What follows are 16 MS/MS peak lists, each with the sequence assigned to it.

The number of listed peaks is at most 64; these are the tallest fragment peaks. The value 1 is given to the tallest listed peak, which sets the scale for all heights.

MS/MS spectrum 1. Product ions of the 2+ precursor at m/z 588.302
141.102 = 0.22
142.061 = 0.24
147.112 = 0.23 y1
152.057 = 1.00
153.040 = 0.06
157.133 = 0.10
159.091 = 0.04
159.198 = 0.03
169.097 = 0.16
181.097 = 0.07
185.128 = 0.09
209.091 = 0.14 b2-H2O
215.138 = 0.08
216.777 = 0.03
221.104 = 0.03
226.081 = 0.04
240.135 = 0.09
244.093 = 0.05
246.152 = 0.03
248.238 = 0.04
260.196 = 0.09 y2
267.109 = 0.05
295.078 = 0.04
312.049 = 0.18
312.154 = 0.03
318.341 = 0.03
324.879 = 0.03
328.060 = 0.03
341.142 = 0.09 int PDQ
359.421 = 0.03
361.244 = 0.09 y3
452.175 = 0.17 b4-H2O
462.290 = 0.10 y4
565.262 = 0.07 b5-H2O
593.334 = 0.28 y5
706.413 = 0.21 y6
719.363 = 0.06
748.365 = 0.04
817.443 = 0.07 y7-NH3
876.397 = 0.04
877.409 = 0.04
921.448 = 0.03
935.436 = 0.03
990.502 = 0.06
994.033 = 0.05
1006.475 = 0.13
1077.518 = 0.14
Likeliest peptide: EPDQLMTTLK
Confidence: 0.99
Intensity explained: 31%; Bond coverage: 6 of 9

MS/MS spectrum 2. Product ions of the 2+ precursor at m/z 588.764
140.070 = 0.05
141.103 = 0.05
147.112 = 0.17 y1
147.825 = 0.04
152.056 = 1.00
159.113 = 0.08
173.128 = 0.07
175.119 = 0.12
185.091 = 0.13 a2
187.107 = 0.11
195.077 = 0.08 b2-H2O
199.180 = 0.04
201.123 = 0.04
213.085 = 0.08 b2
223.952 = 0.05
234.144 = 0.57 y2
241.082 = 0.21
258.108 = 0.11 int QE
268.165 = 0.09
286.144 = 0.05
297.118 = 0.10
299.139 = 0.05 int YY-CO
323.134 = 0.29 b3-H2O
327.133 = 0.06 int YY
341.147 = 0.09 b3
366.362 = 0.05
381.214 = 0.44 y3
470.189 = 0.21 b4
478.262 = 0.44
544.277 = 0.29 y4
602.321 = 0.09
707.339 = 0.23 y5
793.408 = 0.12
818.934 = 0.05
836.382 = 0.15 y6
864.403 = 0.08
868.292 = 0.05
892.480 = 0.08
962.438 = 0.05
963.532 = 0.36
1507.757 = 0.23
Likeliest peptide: (-17.03)-QTQEYYFSK
Confidence: 0.99
Intensity explained: 44%; Bond coverage: 7 of 8

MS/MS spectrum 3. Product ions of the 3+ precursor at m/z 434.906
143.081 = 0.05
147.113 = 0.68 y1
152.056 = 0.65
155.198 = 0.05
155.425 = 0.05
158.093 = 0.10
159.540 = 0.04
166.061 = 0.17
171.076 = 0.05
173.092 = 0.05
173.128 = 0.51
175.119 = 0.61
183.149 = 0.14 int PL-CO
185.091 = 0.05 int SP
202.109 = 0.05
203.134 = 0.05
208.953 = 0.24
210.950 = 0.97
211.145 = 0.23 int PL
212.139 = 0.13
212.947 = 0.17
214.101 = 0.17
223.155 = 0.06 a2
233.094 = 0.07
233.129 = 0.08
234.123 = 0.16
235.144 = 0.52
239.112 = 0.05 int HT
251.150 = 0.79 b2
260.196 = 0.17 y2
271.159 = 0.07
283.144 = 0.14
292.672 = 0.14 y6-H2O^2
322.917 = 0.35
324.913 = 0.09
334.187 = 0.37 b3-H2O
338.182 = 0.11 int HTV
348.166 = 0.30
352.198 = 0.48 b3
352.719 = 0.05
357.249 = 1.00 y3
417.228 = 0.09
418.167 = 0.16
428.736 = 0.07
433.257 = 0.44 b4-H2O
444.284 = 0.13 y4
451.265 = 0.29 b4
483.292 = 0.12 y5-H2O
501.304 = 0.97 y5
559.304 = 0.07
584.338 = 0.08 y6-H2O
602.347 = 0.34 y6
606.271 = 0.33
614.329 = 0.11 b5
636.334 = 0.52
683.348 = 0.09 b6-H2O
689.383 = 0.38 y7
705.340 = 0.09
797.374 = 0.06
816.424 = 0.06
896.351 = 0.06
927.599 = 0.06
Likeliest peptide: IHTVYSTGSPLK
Confidence: 0.99
Intensity explained: 49%; Bond coverage: 10 of 11

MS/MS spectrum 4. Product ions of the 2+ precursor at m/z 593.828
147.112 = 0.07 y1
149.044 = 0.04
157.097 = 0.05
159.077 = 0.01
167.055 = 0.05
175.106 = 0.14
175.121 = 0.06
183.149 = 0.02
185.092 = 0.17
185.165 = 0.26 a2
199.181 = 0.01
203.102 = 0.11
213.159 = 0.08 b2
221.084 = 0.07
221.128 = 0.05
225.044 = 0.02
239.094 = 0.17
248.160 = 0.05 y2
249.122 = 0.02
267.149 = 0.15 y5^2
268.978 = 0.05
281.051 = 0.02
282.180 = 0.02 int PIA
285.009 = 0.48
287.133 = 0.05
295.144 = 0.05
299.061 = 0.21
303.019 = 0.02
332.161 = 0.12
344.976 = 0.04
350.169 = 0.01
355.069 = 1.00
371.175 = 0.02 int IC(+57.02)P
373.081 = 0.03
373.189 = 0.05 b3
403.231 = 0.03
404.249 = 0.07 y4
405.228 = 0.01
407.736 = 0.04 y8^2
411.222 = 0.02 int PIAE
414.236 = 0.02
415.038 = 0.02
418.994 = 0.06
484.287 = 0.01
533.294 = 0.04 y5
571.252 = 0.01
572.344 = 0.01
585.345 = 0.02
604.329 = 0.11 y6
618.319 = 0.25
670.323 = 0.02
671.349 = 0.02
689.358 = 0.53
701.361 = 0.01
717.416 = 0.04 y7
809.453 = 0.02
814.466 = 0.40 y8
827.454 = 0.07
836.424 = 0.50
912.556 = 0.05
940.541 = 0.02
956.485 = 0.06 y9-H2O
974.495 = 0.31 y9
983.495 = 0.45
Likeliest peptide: VIC(+57.02)PIAEVGTK
Confidence: 0.99
Intensity explained: 25%; Bond coverage: 8 of 10

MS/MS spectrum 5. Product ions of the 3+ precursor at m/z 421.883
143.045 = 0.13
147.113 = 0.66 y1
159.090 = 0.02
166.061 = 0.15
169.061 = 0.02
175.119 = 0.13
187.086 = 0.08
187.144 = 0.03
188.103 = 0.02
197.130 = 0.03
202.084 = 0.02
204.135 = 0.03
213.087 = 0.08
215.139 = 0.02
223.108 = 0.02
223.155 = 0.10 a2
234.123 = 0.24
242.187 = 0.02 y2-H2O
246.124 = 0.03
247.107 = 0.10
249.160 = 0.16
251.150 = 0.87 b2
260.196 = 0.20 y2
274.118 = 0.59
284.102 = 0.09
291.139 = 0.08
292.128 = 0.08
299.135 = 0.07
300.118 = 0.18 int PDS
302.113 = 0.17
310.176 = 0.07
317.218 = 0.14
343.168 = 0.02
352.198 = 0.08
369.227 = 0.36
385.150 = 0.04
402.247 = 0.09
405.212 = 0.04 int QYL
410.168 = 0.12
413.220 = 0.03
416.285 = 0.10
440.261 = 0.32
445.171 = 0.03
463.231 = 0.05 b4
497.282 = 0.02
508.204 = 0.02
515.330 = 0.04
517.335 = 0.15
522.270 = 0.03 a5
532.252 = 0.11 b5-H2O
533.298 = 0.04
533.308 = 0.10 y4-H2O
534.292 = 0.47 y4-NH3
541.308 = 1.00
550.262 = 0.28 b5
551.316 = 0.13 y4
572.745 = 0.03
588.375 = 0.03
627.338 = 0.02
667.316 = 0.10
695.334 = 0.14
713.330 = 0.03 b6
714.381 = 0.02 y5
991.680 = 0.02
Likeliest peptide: LHPDSYQYLK
Confidence: 0.99
Intensity explained: 38%; Bond coverage: 6 of 9

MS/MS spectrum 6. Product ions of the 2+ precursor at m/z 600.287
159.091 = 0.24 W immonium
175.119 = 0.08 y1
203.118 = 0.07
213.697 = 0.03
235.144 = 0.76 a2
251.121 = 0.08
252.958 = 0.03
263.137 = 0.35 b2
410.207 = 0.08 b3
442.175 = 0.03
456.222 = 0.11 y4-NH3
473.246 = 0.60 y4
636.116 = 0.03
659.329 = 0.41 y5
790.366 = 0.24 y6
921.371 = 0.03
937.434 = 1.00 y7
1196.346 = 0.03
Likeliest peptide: YVFMWPNSR
Confidence: 0.99
Intensity explained: 92%; Bond coverage: 5 of 8

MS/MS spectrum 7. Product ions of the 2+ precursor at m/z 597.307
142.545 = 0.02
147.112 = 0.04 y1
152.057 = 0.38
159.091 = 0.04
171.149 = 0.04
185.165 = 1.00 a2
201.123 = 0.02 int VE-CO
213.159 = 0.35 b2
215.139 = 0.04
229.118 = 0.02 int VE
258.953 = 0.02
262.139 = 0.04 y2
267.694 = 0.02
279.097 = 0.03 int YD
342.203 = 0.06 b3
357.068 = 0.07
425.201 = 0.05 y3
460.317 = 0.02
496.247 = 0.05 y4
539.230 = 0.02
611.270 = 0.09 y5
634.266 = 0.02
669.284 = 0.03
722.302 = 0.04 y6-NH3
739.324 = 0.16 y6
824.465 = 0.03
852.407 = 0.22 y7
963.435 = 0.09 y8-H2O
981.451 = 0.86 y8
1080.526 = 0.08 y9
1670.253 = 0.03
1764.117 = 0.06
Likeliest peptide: LVELQDAYDK
Confidence: 0.99
Intensity explained: 79%; Bond coverage: 9 of 9

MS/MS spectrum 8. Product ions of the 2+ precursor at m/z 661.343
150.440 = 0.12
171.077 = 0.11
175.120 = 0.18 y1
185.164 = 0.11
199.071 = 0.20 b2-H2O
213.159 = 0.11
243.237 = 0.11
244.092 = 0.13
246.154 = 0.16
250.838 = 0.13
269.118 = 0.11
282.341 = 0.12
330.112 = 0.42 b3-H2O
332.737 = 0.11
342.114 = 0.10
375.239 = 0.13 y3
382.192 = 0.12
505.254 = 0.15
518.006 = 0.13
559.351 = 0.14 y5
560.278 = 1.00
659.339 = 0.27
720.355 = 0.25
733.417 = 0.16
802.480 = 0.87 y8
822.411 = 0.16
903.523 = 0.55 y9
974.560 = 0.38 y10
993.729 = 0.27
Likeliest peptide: ESMATGSVAITVR
Confidence: 0.99
Intensity explained: 42%; Bond coverage: 6 of 12

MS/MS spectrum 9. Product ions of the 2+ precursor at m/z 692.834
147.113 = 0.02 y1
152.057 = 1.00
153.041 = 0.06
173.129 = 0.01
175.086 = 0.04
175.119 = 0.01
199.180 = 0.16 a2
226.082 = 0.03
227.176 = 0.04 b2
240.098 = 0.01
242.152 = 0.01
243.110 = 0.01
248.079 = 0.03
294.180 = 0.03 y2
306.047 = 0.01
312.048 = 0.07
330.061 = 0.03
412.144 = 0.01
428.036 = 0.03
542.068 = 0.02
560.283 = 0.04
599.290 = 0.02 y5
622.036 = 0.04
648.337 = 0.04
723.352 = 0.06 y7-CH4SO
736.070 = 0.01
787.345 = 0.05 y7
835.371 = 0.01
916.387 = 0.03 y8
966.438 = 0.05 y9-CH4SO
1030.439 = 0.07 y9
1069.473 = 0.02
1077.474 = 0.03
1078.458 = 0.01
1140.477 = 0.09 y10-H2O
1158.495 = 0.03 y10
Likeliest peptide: IIQNEGMSAM(+15.99)FK
Confidence: 0.90
Other candidates: IIQNEGM(+15.99)SAMFK (0.05)
Intensity explained: 28%; Bond coverage: 7 of 11

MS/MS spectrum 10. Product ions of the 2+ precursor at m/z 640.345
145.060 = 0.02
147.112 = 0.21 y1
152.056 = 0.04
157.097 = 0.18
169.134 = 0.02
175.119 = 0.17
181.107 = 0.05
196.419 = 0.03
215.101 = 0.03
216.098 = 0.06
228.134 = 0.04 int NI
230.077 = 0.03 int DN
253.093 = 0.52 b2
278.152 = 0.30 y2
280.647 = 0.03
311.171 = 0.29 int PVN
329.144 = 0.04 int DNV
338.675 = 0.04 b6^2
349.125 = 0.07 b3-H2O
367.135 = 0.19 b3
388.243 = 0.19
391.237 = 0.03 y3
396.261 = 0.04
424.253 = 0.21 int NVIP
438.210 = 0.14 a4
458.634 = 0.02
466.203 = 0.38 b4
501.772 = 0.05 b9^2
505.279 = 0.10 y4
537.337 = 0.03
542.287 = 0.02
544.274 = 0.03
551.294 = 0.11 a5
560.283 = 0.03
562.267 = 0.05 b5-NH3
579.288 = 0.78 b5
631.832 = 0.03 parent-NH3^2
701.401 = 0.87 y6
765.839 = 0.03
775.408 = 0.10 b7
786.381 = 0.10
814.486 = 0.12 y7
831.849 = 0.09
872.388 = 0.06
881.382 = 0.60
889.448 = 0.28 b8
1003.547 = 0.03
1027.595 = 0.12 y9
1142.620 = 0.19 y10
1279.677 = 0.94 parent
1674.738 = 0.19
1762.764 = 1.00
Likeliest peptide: HDNVIPVNIMK
Confidence: 0.99
Intensity explained: 67%; Bond coverage: 10 of 10

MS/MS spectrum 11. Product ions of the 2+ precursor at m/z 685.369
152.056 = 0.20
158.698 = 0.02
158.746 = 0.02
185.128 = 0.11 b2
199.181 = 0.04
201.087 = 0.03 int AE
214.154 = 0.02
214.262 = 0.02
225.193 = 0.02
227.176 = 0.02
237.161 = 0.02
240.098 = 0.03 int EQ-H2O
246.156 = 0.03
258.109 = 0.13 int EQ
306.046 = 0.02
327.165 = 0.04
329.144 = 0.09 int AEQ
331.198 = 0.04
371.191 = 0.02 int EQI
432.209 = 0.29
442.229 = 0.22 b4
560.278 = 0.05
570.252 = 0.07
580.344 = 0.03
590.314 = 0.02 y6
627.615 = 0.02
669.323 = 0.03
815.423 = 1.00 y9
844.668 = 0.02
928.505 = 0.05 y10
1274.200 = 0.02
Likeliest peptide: IAEQIPGASGAEVK
Confidence: 0.90
Intensity explained: 63%; Bond coverage: 4 of 13

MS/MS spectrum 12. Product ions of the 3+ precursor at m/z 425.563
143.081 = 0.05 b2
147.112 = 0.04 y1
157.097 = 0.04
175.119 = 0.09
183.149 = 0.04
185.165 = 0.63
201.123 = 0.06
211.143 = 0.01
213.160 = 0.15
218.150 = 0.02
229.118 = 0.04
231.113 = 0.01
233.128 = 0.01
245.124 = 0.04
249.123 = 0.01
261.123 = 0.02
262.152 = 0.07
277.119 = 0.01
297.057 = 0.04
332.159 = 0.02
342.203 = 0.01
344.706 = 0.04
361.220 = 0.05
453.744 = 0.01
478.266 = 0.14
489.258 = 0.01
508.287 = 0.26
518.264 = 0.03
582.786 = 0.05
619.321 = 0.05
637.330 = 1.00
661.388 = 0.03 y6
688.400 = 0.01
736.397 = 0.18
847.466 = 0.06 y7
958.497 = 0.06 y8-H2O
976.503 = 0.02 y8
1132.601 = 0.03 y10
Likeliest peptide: AAGVEWGKLTDK
Confidence: 0.90
Intensity explained: 8%; Bond coverage: 5 of 11

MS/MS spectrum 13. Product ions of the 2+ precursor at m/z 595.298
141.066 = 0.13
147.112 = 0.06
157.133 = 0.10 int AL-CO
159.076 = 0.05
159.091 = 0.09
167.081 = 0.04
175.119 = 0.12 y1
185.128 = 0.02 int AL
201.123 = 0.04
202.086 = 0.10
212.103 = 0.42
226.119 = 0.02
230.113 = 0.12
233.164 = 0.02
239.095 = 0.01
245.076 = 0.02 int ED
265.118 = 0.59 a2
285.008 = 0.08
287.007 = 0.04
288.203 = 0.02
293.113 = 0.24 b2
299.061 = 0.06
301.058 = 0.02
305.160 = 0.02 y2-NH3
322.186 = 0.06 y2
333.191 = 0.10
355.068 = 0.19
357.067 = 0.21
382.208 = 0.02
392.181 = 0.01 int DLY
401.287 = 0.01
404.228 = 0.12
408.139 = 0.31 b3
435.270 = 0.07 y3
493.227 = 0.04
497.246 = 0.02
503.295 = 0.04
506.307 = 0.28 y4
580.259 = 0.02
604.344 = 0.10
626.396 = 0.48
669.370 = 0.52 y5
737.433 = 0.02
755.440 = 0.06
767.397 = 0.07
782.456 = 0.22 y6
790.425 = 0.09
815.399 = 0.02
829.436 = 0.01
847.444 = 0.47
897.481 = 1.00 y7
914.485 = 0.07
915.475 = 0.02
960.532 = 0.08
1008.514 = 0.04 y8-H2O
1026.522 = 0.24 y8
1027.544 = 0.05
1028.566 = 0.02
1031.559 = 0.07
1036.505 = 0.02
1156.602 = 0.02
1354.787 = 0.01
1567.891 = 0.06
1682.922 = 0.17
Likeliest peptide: YEDLYALFR
Confidence: 0.99
Intensity explained: 49%; Bond coverage: 8 of 8

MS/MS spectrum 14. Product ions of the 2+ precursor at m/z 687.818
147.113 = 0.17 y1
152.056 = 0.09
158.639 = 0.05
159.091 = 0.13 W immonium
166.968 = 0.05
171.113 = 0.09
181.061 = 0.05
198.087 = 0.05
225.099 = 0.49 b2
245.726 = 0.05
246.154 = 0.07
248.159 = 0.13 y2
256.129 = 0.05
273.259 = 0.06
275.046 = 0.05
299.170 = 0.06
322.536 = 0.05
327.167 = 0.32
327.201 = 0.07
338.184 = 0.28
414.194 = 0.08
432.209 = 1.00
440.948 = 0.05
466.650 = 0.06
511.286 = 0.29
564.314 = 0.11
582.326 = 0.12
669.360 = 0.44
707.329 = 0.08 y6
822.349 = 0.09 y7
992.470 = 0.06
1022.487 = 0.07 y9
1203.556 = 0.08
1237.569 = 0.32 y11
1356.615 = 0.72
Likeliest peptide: HSQTVDGSEWTK
Confidence: 0.99
Intensity explained: 25%; Bond coverage: 7 of 11

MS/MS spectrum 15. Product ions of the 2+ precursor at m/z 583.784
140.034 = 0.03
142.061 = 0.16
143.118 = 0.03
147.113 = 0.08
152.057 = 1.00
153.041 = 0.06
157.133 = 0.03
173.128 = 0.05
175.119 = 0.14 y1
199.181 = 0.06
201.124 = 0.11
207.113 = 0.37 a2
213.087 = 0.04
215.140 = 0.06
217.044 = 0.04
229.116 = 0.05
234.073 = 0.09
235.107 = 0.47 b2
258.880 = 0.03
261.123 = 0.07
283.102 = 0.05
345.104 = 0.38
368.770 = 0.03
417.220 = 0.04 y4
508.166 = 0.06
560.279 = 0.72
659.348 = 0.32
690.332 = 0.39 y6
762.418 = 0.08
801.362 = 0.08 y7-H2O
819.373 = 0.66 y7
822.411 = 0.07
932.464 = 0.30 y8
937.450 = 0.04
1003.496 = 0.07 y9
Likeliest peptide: YAIEC(+57.02)LNAGR
Confidence: 0.99
Intensity explained: 40%; Bond coverage: 6 of 9

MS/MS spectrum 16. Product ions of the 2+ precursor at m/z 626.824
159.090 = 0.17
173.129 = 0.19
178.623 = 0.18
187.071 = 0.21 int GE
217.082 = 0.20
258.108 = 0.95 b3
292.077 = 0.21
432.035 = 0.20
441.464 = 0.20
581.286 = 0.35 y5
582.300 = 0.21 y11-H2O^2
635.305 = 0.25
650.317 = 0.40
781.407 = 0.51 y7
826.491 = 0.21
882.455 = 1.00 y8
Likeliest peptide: AGELTSLGDYVK
Confidence: 0.90
Intensity explained: 59%; Bond coverage: 4 of 11

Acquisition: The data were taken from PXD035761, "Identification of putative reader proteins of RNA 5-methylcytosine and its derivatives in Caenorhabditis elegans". In terms of species, the sample is from Caenorhabditis elegans. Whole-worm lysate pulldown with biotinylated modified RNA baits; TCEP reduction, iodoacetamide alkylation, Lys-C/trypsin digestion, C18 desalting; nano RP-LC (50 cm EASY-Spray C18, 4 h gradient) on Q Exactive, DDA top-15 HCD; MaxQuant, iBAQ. The enzyme used for digestion was trypsin. Data acquired on Q Exactive. These are deconvoluted peaks, so an ion of higher charge, the precursor included, can appear at its 1+ m/z.